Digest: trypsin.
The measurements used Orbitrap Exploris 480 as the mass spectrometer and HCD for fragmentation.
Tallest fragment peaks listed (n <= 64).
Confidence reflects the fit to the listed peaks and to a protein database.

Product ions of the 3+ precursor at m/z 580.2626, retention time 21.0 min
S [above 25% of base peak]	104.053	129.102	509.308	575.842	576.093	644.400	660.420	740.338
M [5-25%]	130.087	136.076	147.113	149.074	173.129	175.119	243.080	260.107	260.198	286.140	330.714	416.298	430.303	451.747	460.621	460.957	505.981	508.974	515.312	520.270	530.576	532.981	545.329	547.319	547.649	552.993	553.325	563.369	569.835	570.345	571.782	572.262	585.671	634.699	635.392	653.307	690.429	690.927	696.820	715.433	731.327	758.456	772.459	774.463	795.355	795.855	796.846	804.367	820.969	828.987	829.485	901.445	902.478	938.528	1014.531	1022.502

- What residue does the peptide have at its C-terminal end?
  Arginine (R)

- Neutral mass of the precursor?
  Applying (m/z − 1.00728) × 3 yields 1737.766 Da.

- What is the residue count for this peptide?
  Peptide length = 14 residues.

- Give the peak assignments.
  y1 175.119
y8++ 520.270
y10++ 653.307
y11++ 696.820
y12++ 740.338
y13++ 804.367
b2 260.107
y8-NH3 1022.502
y12-H2O++ 731.327
y13-H2O++ 795.355
y13-NH3++ 795.855
b2-NH3 243.080
immonium M 104.053
immonium Y 136.076

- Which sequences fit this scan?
  1. MQSSYCPSPYRYTR, very strong
Probable second peptide in the scan: KFEDSSTGNGAVDAVIK (3+, m/z 579.96): y1 147.113, y2 260.198, y4 430.303, y5 545.329, y6 644.400, y7 715.433, y8 772.459